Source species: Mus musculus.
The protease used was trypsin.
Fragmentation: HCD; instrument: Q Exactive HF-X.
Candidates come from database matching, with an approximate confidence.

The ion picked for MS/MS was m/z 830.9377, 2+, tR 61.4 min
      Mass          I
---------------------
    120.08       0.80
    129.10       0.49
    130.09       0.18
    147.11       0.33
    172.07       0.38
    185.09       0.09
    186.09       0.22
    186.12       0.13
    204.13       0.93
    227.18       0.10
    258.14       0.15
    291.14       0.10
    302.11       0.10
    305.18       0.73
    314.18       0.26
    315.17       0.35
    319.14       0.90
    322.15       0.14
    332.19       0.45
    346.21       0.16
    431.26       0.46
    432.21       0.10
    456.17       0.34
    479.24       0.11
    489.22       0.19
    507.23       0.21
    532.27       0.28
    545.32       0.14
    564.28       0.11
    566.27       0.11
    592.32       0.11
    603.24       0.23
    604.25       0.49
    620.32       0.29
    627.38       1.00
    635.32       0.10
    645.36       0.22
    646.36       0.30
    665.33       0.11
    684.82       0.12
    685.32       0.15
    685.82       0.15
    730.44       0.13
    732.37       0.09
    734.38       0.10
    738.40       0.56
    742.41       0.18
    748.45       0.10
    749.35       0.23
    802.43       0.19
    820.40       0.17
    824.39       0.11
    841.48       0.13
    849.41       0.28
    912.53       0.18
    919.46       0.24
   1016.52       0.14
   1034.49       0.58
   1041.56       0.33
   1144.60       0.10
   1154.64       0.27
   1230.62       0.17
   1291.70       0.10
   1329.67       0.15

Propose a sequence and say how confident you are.
ANPSHLEAVDPVVQGK (very high, 99%)

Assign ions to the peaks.
y1-18 = 129.10; y1-17 = 130.09; y1 = 147.11; internal-PS = 185.09; b2 = 186.09; y2-18 = 186.12; y2 = 204.13; y3-18 = 314.18; y3-17 = 315.17; internal-PSH = 322.15; y3 = 332.19; y4 = 431.26; a5 = 479.24; b5-18 = 489.22; b5 = 507.23; internal-PSHLE = 564.28; b11^2 = 566.27; a6 = 592.32; b6 = 620.32; y6 = 627.38; internal-PSHLEA = 635.32; y12^2 = 646.36; y14^2 = 738.40; y7 = 742.41; b8 = 820.40; y8 = 841.48; b9 = 919.46; b10 = 1034.49; y10 = 1041.56; y11 = 1154.64; b12 = 1230.62; y12 = 1291.70; b13 = 1329.67

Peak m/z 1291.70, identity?
m/z 1291.70 = y12; the last 12 residues (HLEAVDPVVQGK), charge 1+.